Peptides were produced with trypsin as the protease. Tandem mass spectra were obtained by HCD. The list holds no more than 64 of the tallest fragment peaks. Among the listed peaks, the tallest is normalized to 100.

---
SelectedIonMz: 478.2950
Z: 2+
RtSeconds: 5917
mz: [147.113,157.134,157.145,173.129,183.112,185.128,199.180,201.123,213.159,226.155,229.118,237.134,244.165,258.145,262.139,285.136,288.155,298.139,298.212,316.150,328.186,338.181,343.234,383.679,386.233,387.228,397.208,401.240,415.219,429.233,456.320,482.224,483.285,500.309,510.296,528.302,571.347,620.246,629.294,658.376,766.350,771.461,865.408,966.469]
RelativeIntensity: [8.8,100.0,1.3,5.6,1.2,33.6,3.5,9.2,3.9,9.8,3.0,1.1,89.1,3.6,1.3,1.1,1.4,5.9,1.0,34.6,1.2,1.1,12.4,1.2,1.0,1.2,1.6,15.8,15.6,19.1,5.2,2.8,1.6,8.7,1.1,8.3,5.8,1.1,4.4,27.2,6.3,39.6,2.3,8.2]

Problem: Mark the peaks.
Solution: y1 at 147.11, y2 at 244.17, y3 at 343.23, y4 at 456.32, y5 at 571.35, y6 at 658.38, y7 at 771.46, y7++ at 386.23, b2 at 185.13, b3 at 298.21, y2-H2O at 226.16, a2 at 157.13, int IV at 213.16, int DI at 229.12, int LSD-H2O at 298.14, int LSD at 316.15, int DIV at 328.19, int SDIV at 415.22, int ILSD at 429.23

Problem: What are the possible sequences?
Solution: AILSDIVPK [very strong, 99%]
Likely interfering peptide: ISGLVTVHFGYDK, 3+, precursor 479.26. Ions: b2 at 201.12, b3 at 258.15, y2 at 262.14, y4 at 482.22, y5 at 629.29, y6 at 766.35, y8 at 966.47